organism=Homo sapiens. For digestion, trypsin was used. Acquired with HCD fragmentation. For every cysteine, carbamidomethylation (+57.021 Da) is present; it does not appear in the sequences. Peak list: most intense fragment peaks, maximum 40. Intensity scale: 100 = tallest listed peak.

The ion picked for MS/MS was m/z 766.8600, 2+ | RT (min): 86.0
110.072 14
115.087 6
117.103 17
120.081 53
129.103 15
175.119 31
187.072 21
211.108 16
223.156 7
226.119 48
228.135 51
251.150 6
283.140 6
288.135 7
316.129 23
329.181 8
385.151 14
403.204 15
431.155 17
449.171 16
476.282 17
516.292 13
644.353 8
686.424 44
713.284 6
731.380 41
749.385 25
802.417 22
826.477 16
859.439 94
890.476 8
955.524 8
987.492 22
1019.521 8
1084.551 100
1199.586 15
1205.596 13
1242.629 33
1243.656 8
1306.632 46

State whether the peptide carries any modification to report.
Modifications to report: none.

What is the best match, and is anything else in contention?
EGFDPQGASQLNNR
ID confidence: 99%

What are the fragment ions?
  175.119 y1
  403.204 y3
  516.292 y4
  644.353 y5
  731.380 y6
  802.417 y7
  859.439 y8
  987.492 y9
  1084.551 y10
  1199.586 y11
  187.072 b2
  449.171 b4
  316.129 b3-H2O
  431.155 b4-H2O
  713.284 b7-H2O
  226.119 PQ internal
  228.135 LN internal
  283.140 PQG internal
  329.181 SQL internal
  120.081 imm. F

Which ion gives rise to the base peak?
That's y10 at m/z 1084.551, in other words the last 10 residues (PQGASQLNNR), charge 1+.

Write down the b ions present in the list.
b2 and b4.

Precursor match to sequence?
A theoretical m/z of 766.8580 puts the error at +2.6 ppm.